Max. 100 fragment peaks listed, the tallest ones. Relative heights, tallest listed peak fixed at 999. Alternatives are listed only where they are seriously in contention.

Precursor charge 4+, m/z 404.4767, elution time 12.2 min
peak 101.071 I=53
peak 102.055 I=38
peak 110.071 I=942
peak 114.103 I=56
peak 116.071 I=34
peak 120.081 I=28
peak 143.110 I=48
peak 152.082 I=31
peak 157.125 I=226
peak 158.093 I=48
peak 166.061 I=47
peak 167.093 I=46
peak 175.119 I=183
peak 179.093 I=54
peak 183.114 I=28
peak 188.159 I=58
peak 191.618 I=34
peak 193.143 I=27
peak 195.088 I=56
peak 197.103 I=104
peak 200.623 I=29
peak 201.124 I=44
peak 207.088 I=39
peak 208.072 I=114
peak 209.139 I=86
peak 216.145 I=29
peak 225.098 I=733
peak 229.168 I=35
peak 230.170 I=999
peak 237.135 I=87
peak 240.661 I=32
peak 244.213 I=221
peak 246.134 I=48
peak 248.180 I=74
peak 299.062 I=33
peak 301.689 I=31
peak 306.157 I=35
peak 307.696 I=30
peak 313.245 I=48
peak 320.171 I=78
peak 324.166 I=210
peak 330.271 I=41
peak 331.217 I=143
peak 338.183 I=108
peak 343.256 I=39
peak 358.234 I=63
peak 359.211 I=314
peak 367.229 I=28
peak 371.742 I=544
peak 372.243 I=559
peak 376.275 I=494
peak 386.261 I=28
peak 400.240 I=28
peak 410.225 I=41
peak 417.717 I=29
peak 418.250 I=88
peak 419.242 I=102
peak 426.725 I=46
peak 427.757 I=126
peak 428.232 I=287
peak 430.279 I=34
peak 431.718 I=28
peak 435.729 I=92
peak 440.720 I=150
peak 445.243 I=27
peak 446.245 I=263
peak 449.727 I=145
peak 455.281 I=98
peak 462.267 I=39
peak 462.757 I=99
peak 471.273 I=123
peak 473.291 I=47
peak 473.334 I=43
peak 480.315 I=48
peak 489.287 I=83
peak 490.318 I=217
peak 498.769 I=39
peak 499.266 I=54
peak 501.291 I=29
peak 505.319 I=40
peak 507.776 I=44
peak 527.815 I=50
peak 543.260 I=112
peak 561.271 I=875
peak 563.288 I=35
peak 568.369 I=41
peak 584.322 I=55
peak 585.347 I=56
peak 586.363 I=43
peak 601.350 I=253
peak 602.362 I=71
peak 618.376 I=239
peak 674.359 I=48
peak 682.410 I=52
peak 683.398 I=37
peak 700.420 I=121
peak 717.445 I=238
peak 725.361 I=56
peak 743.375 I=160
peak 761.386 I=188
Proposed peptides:
1) (+229.16)-ESDLSHVQNK(+229.16) (very high, 99%)
Mods: a TMT 6/10/11-plex tag on the N-terminus and a TMT 6/10/11-plex tag on K10; Molecular formula: C63[13C]8H117N17[15N]2O23; Bonds covered: 9 of 9; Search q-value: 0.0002; Protein: Heteroous nuclear ribonucleoprotein R (HNRNPR, A0A8V0YGA1); Position in protein: 120-129; Species: Gallus gallus; Observed mass: 1613.878 Da
Assigned peaks: 101.071 [Imm-Q], 102.055 [Imm-E], 110.071 [Imm-H], 183.114 [LS-H2O internal], 197.103 [SH-CO internal], 201.124 [LS internal], 207.088 [SH-H2O internal], 209.139 [HV-CO internal], 225.098 [SH internal], 230.170 [cleaved tag], 237.135 [HV internal], 306.157 [SHV-H2O internal], 320.171 [LSH-H2O internal], 324.166 [SHV internal], 331.217 [a1+], 338.183 [LSH internal], 359.211 [b1+], 376.275 [y1+], 418.250 [a2+], 419.242 [y5-NH3++], 427.757 [y5++], 428.232 [b2-H2O+], 440.720 [b6-H2O++], 446.245 [b2+], 449.727 [b6++], 462.267 [y6-H2O++], 462.757 [y6-NH3++], 471.273 [y6++], 473.291 [y2-NH3+], 490.318 [y2+], 499.266 [b7++], 527.815 [y7++], 543.260 [b3-H2O+], 561.271 [b3+], 563.288 [b8++], 601.350 [y3-NH3+], 618.376 [y3+], 674.359 [b4+], 700.420 [y4-NH3+], 717.445 [y4+], 743.375 [b5-H2O+], 761.386 [b5+]

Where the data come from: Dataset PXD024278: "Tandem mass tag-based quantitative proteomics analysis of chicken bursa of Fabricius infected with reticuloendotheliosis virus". Material from Gallus gallus was analysed. Sample conditions: strain: specific-pathogen-free chicken; material: bursa of Fabricius; fraction: 5. Cleaved with trypsin. Fragmentation was carried out by HCD, with Q Exactive Plus as the instrument.